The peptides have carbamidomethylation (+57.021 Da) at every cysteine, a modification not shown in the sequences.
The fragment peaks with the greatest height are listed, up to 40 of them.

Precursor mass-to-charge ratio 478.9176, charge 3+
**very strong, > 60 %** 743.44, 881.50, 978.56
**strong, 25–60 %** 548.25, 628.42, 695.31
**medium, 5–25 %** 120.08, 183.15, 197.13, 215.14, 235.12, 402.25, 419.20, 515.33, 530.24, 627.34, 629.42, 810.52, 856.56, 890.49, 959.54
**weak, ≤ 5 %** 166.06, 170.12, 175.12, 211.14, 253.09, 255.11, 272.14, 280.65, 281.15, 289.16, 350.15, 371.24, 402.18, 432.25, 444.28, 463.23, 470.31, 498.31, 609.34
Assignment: KAQLGEIFEFD(-18.01)R
Match confidence: 0.90
Mods: dehydration on D11 | Molecular formula: C66H99N17O19 | Theoretical neutral mass: 1433.7303 Da | Matched intensity: 24% | Cleavages seen: 7 of 11 | Taxon: Chlamydomonas reinhardtii | Neutral mass: 1433.731 Da | Order taken from the database: K1-G5
Labelled peaks: 695.31 = y5 | 548.25 = y4 | 419.20 = y3 | 627.34 = b6 | 120.08 = imm F | 530.24 = y4-H2O | 402.18 = y3-NH3 | 609.34 = b6-H2O | 498.31 = b5 | 175.12 = y1 | 272.14 = y2 | 255.11 = y2-NH3

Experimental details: The sample was taken from Chlamydomonas reinhardtii. Sample conditions: material: cells, membrane-enriched pellet; treatment: control (UV-B blocked); time: 16 h; medium: High Salt Medium. Digestion protease: trypsin. For these measurements the instrument was Q Exactive HF.